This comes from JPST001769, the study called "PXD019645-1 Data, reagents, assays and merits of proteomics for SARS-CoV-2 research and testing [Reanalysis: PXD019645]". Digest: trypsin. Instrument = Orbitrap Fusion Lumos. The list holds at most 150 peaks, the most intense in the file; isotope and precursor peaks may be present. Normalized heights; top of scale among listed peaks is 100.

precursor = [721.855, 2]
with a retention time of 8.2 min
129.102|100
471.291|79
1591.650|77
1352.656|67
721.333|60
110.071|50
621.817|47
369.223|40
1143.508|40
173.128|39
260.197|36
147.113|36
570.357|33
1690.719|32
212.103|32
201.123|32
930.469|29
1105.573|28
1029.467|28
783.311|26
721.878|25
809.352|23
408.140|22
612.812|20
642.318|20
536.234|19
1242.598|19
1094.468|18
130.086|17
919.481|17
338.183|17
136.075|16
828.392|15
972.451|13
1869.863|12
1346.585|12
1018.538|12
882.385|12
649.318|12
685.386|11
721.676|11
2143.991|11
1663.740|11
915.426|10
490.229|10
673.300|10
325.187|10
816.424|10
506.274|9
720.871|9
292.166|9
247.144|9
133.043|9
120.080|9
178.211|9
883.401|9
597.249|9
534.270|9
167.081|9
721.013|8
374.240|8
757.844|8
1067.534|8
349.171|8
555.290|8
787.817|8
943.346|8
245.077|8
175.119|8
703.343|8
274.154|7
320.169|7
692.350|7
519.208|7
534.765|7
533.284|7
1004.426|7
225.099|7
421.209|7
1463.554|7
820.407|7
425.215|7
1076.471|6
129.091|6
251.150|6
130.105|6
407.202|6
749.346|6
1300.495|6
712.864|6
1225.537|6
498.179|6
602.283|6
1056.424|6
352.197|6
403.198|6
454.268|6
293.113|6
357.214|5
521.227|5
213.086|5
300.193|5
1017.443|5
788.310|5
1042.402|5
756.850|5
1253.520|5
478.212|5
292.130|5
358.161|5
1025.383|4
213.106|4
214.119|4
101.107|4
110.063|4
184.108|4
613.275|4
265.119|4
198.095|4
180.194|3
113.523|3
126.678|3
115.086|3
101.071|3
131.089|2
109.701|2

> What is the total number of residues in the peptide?
A total of 14 residues.

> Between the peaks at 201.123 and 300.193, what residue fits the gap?
Difference 99.070, in line with valine (V) (residue mass 99.068).

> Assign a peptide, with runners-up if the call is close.
SIVNGGSWSGEPPR
Assignment confidence: confident
Not ruled out: n/a

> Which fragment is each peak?
| m/z | ion |
|---|---|
| 173.128 | a2 |
| 175.119 | y1 |
| 201.123 | b2 |
| 300.193 | b3 |
| 352.197 | y3-NH3 |
| 369.223 | y3 |
| 478.212 | y9-NH3^2 |
| 555.290 | y5 |
| 613.275 | y12-NH3^2 |
| 642.318 | y6 |
| 828.392 | y7 |
| 915.426 | y8 |
| 972.451 | y9 |
| 1029.467 | y10 |
| 1143.508 | y11 |
| 1225.537 | y12-NH3 |
| 1242.598 | y12 |

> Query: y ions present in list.
y1, y3, y5, y6, y7, y8, y9, y10, y11 and y12.